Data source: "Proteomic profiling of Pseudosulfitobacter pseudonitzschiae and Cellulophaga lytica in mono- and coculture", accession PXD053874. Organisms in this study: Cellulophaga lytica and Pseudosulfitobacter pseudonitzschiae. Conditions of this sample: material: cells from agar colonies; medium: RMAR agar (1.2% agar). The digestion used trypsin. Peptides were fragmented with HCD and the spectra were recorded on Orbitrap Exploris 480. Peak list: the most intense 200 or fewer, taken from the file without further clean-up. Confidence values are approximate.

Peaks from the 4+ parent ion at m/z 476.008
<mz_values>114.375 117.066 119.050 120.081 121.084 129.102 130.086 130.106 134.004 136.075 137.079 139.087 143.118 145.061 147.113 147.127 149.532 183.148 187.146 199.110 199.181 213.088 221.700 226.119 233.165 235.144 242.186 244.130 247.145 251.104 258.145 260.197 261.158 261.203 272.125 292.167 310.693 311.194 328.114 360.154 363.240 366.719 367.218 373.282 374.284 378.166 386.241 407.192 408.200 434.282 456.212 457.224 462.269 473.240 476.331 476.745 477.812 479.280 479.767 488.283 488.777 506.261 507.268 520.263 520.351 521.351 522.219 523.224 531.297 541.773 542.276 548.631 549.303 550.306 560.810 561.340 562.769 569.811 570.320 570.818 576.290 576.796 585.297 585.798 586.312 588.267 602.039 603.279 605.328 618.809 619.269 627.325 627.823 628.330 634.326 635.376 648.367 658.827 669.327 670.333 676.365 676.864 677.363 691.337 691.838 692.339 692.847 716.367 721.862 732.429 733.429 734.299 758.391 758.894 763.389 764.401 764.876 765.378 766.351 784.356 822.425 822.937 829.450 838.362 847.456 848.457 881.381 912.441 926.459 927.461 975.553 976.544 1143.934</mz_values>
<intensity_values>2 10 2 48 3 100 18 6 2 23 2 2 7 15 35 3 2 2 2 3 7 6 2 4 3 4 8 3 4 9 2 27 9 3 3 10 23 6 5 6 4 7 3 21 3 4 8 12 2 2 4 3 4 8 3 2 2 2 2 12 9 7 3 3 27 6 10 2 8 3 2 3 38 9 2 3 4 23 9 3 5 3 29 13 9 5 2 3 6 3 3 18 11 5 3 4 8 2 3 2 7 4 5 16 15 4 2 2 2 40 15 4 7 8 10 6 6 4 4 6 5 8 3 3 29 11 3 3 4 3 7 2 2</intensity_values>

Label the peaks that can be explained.
147.113 is y1 +K; 260.197 is y2 +I; 373.282 is y3 +L; 187.146 is y3++; 520.351 is y4 +F; 635.376 is y5 +D; 732.429 is y6 +P; 366.719 is y6++; 847.456 is y7 +D; 975.553 is y8 +K; 488.283 is y8++; 569.811 is y9++ +Y; 627.325 is y10++ +D; 758.391 is y12++ +YV; 548.631 is y13+++ +K; 605.328 is y15+++ +GI; 145.061 is b2 +SG; 258.145 is b3 +I; 386.241 is b4 +K; 549.303 is b5 +Y; 648.367 is b6 +V; 926.459 is b8 +DY; 585.297 is b10++ +KD; 691.337 is b12++ +PD; 764.876 is b13++ +F; 129.102 is y1-H2O; 130.086 is y1-NH3; 242.186 is y2-H2O; 829.450 is y7-H2O; 479.280 is y8-H2O++; 479.767 is y8-NH3++; 560.810 is y9-H2O++; 618.809 is y10-NH3++; 531.297 is b5-H2O; 576.290 is b10-H2O++; 117.066 is a2; 213.088 is int DP; 233.165 is int FL-CO; 244.130 is int KD; 261.158 is int FL; 292.167 is int KY; 328.114 is int DPD; 360.154 is int PDF; 378.166 is int YVD; 407.192 is int DYK; 456.212 is int KDPD; 462.269 is int GIKY; 473.240 is int PDFL; 506.261 is int KYVD; 522.219 is int DYKD; 120.081 is imm. F; 136.075 is imm. Y; 121.084 is imm. F 13C; 130.106 is y1-H2O 13C; 137.079 is imm. Y 13C; 261.203 is y2 13C; 367.218 is y6++ 13C; 374.284 is y3 13C; 507.268 is int KYVD 13C; 521.351 is y4 13C; 523.224 is int DYKD 13C; 550.306 is b5 13C; 576.796 is b10-H2O++ 13C; 585.798 is b10++ 13C; 627.823 is y10++ 13C; 628.330 is y10++ 13C2; 691.838 is b12++ 13C; 692.339 is b12++ 13C2; 733.429 is y6 13C; 758.894 is y12++ 13C; 765.378 is b13++ 13C; 848.457 is y7 13C; 927.461 is b8 13C

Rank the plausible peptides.
SGIKYVDYKDPDFLIK (99%)

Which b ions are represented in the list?
b2, b3, b4, b5, b6, b8, b10, b12 and b13.

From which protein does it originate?
Small ribosomal subunit protein bS18 (rpsR, F0RHN6, Cellulophaga lytica), residues 38 to 53.

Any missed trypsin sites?
Total missed: 2 (after K4 and K9).

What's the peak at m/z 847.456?
m/z 847.456 is assigned as y7, that is, the last 7 residues (DPDFLIK), charge 1+.